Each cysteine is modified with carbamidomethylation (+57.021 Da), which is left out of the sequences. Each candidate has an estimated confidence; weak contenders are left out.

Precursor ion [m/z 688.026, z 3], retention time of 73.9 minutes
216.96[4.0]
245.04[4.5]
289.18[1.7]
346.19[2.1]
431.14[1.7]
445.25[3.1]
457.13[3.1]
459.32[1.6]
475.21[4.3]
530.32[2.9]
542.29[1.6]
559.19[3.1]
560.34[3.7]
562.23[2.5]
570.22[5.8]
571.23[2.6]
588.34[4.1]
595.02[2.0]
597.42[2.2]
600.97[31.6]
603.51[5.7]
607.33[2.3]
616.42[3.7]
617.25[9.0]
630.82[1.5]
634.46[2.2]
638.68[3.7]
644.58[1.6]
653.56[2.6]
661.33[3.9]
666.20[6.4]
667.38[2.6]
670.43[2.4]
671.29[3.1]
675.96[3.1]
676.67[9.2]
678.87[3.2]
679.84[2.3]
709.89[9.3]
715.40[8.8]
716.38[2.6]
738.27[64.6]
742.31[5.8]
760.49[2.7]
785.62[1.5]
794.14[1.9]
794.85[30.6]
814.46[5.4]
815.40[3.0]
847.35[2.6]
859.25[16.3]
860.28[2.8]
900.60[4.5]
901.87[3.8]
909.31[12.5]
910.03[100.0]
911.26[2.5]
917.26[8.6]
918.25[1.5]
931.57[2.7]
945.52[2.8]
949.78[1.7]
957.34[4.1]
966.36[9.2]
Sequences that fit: {"MLTEIGSVDNVQSYIHKK": "highly likely, 90%"}
Protein's organism: Thermaerobacillus caldiproteolyticus
Measured neutral mass: 2061.056 Da
Stretches of unproven order: G6-V8, D9-K18
Interpreted peaks:
y13^2 738.27
y14^2 794.85
y15^2 859.25
y16^2 909.31
y17^2 966.36
a6 617.25
b7-NH3 715.40
b2 245.04
b4 475.21
b5 588.34
y10^2 616.42
b7-NH3 isotope 716.38
y5-H2O 670.43
b3 346.19

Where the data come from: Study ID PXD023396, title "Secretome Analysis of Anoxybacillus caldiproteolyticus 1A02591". Organism: Thermaerobacillus caldiproteolyticus. Conditions of this sample: strain: 1A02591; material: culture supernatant (secretome); medium: casein medium (0.3% casein, 0.2% yeast extract, artificial seawater, pH 7.5); time: 12 h growth at 55°C; extract: TCA/acetone precipitated proteins, trypsin digest; genome: JAEILW000000000. The protease here was trypsin. The instrument was LTQ Orbitrap Elite, and the fragmentation method was CID. The fragment scans are low resolution (about ±0.5 m/z).